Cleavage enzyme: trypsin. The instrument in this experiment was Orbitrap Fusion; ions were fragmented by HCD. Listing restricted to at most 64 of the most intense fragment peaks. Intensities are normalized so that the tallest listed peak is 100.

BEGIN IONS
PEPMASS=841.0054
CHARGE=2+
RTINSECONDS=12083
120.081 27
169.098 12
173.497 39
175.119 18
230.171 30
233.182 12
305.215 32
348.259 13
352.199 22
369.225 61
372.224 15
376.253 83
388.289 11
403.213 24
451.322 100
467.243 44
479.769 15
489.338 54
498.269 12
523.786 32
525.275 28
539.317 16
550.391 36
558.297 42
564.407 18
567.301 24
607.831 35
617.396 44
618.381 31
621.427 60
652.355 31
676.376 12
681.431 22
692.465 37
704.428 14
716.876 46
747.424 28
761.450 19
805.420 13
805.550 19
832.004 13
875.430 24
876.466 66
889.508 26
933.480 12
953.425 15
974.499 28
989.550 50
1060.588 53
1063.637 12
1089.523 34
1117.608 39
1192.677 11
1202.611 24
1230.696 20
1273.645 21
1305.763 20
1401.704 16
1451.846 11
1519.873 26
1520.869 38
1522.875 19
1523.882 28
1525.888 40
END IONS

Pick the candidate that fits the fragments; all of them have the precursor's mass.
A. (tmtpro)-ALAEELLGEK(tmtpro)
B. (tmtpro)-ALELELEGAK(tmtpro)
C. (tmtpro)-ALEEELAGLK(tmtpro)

It's C: (tmtpro)-ALEEELAGLK(tmtpro).

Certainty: almost certain, 99%
Annotated peaks: 451.322 is y(1); 564.407 is y(2); 621.427 is y(3); 692.465 is y(4); 805.550 is y(5); 1063.637 is y(7); 1192.677 is y(8); 1305.763 is y(9); 376.253 is b(1); 489.338 is b(2); 618.381 is b(3); 747.424 is b(4); 876.466 is b(5); 989.550 is b(6); 1060.588 is b(7); 1117.608 is b(8); 1230.696 is b(9); 348.259 is a(1); 832.004 is precursor-H2O^2; 305.215 is tag ion
Probable co-eluting peptide: (tmtpro)-ALQSGQC(cam)AGAALDVFTEEPPR (3+), giving 175.119 is y(1); 369.225 is y(3); 498.269 is y(4); 617.396 is b(3); 704.428 is b(4); 761.450 is b(5); 875.430 is y(7); 889.508 is b(6); 974.499 is y(8); 1089.523 is y(9); 1202.611 is y(10); 1273.645 is y(11); 1401.704 is y(13)